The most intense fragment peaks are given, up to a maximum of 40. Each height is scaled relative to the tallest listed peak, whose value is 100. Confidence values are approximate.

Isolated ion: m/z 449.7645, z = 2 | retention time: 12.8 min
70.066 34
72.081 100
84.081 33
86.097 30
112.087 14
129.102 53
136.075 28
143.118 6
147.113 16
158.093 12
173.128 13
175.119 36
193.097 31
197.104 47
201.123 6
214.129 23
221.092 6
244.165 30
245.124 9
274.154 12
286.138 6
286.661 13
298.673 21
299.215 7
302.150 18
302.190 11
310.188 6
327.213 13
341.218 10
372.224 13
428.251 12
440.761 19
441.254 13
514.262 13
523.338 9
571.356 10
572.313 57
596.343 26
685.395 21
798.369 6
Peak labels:
70.066	imm. P
72.081	imm. V
86.097	imm. L/I
112.087	imm. R-NH3
158.093	y1-NH3
175.119	y1
197.104	b2-NH3
214.129	b2
245.124	y2-NH3
286.661	y5^2+
299.215	a3
310.188	b3-NH3
327.213	b3
440.761	precursor-H2O^2+
441.254	precursor-NH3^2+
523.338	b5
572.313	y5
685.395	y6
Rank 1: GRIPVNSR (prob. 98%)
Formula: C37H67N15O11 | Calculated monoisotopic mass: 897.5144 Da | Bonds covered: 4 of 7 | Organism: Nasonia vitripennis | Neutral mass: 897.514 Da

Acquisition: This sample is of Nasonia vitripennis origin. The digestion used trypsin. The experiment used Q Exactive HF as its mass spectrometer.